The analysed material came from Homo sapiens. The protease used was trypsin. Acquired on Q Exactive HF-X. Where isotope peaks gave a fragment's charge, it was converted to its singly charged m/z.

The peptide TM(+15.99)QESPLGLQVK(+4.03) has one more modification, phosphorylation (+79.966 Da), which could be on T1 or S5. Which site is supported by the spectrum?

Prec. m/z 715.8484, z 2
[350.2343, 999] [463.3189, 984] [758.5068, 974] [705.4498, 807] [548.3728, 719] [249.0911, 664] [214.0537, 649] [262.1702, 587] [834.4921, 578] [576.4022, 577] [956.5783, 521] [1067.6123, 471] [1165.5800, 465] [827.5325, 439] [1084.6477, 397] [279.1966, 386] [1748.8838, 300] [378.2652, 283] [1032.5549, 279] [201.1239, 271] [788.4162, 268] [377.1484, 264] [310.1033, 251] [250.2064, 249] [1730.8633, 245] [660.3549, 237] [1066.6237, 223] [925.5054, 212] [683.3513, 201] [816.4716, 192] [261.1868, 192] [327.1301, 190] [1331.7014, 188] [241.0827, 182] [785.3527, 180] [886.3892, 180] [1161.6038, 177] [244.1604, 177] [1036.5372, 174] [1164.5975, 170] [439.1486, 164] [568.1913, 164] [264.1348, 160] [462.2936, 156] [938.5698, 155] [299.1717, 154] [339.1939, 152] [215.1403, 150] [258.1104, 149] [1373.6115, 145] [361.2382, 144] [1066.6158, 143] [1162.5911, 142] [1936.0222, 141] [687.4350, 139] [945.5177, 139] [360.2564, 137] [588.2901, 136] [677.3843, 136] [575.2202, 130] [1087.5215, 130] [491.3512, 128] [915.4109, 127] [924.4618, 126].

The signal assigned to b2 at 249.0911, b3 at 377.1484 and y8 at 925.5054 is compatible with S5 and not with T1. Site: S5. Peptide: TM(+15.99)QES(+79.97)PLGLQVK(+4.03).

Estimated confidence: near certain
Ions assigned:
ion	m/z
y2	250.2064
y3	378.2652
y4	491.3512
y5	548.3728
y7	758.5068
y8	925.5054
b2	249.0911
b3	377.1484
y3-18	360.2564
y3-17	361.2382
y8-98	827.5325
y9-98	956.5783
y9-18	1036.5372
y10-18	1164.5975
y10-17	1165.5800
b7-98	785.3527
internal GLQ	299.1717